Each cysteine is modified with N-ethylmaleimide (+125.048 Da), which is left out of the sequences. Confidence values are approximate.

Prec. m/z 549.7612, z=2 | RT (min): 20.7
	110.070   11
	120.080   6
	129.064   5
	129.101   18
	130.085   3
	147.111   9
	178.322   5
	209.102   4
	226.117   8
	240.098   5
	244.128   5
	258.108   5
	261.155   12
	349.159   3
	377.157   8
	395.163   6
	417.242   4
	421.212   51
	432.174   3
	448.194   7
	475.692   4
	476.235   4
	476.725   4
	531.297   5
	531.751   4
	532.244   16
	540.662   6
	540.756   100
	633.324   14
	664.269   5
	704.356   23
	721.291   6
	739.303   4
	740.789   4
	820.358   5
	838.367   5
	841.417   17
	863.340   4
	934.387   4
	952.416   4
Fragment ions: 147.11 -> y1+ +K; 261.16 -> y2+ +N; 417.24 -> y4+ +GV; 633.32 -> y6+ +SE; 704.36 -> y7+ +A; 841.42 -> y8+ +H; 421.21 -> y8++; 258.11 -> b2+ +EQ; 395.16 -> b3+ +H; 739.30 -> b7+; 838.37 -> b8+ +V; 952.42 -> b9+ +N; 129.10 -> y1-H2O+; 130.09 -> y1-NH3+; 244.13 -> y2-NH3+; 476.24 -> y9-H2O++; 476.73 -> y9-NH3++; 240.10 -> b2-H2O+; 377.16 -> b3-H2O+; 448.19 -> b4-H2O+; 664.27 -> b6-H2O+; 721.29 -> b7-H2O+; 820.36 -> b8-H2O+; 934.39 -> b9-H2O+; 540.76 -> precursor-H2O++; 209.10 -> int. HA; 110.07 -> imm(H)
Candidate sequences:
  EQHASEGVNK: 99%
Modified residues: none; Chemical formula: C44H71N15O18; Calculated mass: 1097.5102 Da; Error: -2.1 ppm; Share of listed intensity explained: 83%; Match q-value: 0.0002; Neutral mass: 1097.508 Da; Termini: one end was not made by the enzyme

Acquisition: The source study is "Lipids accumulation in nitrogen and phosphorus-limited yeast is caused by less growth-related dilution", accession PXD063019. Species listed for the study: Yarrowia lipolytica and Rhodotorula toruloides. Enzyme: trypsin. The spectra were recorded with HCD fragmentation.